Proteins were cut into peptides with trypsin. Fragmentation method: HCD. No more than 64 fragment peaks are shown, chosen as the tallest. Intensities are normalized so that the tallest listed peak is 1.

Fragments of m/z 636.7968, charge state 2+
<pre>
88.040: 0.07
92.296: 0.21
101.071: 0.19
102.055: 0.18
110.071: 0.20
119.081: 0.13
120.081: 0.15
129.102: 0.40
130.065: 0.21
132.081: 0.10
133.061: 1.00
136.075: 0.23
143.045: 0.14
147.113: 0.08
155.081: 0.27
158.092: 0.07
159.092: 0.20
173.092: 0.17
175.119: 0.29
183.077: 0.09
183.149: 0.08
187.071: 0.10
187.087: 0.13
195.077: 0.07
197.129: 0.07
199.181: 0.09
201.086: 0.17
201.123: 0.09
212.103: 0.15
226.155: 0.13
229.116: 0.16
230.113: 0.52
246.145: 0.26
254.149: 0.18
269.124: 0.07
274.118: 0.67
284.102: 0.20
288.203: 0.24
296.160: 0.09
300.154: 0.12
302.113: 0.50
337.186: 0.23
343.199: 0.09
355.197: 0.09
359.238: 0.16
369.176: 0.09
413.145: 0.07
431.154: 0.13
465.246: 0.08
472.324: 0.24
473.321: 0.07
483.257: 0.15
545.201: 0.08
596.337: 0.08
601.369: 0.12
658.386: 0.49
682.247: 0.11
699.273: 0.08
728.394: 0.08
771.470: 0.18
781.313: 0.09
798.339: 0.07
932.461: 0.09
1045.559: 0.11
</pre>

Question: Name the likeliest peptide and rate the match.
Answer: DWENPGVTQLN
Estimated confidence: 0.99

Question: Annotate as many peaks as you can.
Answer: {"y1": 133.061, "a2": 274.118, "b2": 302.113, "y2": 246.145, "imm W": 159.092, "b2-H2O": 284.102, "imm Q": 101.071, "imm E": 102.055, "internal PGV": 254.149, "y2-NH3": 229.116, "internal PGVTQ": 483.257, "b3": 431.154, "b6-NH3": 682.247, "b7-NH3": 781.313, "internal TQL": 343.199, "internal PGVT": 355.197, "b6": 699.273, "y7": 728.394, "b4": 545.201, "internal PGVTQL": 596.337, "b3-H2O": 413.145, "a1": 88.040, "b7": 798.339, "internal NPG": 269.124}